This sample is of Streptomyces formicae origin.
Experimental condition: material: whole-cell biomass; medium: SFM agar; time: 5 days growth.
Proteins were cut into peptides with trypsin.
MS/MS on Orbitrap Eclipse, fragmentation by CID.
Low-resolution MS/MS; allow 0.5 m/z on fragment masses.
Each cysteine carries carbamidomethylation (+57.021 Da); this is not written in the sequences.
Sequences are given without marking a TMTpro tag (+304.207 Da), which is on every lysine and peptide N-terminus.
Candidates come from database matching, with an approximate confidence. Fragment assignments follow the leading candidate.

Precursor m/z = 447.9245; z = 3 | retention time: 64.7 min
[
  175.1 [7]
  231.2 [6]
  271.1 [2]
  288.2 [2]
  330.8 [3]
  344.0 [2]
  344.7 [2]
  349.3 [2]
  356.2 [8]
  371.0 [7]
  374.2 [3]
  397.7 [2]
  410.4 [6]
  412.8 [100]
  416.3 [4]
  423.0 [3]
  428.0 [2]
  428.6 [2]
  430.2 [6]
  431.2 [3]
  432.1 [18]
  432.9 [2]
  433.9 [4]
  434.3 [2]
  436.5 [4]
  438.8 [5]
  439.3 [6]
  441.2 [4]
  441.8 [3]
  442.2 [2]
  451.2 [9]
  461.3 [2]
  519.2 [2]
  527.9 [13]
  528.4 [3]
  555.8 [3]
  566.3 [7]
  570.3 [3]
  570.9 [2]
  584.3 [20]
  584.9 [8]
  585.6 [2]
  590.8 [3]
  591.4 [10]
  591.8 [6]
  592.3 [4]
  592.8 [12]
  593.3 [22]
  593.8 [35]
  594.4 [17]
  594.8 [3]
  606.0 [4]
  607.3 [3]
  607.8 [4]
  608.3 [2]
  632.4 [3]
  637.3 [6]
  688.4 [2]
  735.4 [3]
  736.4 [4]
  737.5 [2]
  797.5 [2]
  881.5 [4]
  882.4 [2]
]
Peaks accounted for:
m/z 175.1: y(1)
m/z 288.2: y(2)
m/z 434.3: y(3)-NH3
m/z 441.2: y(7)²⁺
m/z 451.2: y(3)
m/z 461.3: b(1)
m/z 527.9: b(6)²⁺
m/z 566.3: y(4)
m/z 584.3: b(7)²⁺
m/z 637.3: y(5)
m/z 688.4: b(3)-NH3
m/z 881.5: y(7)
m/z 882.4: y(7) M+1
What it could be: {"RPFADYLR": "99%"}
Mods: only the fixed ones
Elemental formula: C56[13C]7H97N15[15N]2O15
Theoretical neutral mass: 1340.7526 Da
Mass error: -0.7 ppm
Protein's organism: Streptomyces formicae
Neutral mass: 1340.752 Da